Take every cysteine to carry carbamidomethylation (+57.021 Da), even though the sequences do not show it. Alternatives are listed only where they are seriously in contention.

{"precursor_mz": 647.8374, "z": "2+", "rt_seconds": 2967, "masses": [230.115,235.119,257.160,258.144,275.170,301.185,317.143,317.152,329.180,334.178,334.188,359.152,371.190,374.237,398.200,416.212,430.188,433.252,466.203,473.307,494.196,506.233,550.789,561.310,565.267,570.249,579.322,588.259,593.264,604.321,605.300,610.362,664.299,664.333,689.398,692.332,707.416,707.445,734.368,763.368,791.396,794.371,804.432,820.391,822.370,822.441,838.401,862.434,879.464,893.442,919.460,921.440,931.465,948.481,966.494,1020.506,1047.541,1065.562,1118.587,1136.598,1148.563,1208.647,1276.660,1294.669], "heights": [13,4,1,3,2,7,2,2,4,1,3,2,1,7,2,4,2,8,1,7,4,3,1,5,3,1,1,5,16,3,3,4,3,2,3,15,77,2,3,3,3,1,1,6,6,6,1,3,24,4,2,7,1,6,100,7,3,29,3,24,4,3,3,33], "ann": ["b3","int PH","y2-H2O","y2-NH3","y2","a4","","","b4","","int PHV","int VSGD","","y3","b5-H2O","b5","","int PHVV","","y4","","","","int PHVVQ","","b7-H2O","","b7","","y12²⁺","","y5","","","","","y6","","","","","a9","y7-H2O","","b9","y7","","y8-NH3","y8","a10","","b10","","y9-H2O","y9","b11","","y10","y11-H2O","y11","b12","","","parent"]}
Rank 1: SAAVSGDPHVVQK [secure]
Precursor error: -5.8 ppm | Share of listed intensity explained: 82% | Cleavages seen: 12 of 12 | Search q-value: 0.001 | Measured neutral mass: 1293.660 Da | Order not shown by the fragments: none

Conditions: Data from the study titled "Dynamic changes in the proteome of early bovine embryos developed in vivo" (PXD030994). Species: Bos taurus. Proteins were proteolysed with trypsin. Spectra were acquired on timsTOF Pro.